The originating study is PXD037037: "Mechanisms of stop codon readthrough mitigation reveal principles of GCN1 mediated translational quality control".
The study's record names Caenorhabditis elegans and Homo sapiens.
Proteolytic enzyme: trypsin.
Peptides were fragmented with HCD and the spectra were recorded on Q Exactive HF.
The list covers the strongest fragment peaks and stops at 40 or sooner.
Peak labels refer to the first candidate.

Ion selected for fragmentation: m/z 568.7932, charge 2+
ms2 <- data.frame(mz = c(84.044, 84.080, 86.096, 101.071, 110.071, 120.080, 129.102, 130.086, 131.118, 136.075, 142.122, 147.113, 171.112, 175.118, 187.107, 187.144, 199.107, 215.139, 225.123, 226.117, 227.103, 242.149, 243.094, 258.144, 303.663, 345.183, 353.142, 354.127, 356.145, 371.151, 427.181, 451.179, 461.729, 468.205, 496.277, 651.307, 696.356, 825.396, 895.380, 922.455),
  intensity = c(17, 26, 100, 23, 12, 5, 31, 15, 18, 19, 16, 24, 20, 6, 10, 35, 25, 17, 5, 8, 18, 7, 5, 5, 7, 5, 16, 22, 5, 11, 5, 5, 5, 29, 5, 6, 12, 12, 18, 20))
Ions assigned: {"immonium L/I": 86.096, "a2+": 187.144, "y1-H2O+": 129.102, "immonium K-NH3": 84.080, "int(TP)": 199.107, "y1+": 147.113, "y7+": 922.455, "int(TP-CO)": 171.112, "immonium Y": 136.075, "int(PE)": 227.103, "immonium E-H2O": 84.044, "b2+": 215.139, "y1-NH3+": 130.086, "y6+": 825.396, "y5+": 696.356, "int(PEEA)": 427.181, "y3+": 496.277, "y7++": 461.729, "int(AK[Carboxymethyl])": 258.144, "int(PEE)": 356.145}
Candidate peptides:
#1 ITPEEAK[Carboxymethyl]YK	75%